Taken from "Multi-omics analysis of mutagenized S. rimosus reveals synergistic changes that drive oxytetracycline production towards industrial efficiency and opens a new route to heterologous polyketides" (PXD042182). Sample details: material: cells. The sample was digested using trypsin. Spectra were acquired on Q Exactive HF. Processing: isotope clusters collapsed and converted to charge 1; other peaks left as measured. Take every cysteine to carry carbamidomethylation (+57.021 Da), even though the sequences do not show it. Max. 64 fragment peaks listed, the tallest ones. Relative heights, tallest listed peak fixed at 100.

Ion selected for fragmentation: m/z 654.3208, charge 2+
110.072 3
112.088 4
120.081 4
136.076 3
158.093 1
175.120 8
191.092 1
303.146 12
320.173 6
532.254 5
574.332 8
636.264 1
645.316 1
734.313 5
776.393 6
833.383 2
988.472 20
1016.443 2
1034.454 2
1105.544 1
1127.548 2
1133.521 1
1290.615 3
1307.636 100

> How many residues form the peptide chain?
Residues: 11.

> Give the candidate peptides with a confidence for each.
YRPDSDVNSVR - 0.99

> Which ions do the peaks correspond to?
112.088,immonium R-17
136.076,immonium Y
158.093,y1-17
175.120,y1
303.146,b2-17
320.173,b2
532.254,b4
574.332,y5
645.316,p-18^2
734.313,b6
776.393,y7
833.383,b7
988.472,y9
1016.443,b9-18
1034.454,b9
1127.548,y10-17
1133.521,b10
1307.636,p

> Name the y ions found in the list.
y1, y5, y7 and y9.

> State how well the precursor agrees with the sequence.
The m/z should be 654.3206 in theory, so the error is +0.4 ppm.

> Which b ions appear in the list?
b2, b4, b6, b7, b9 and b10.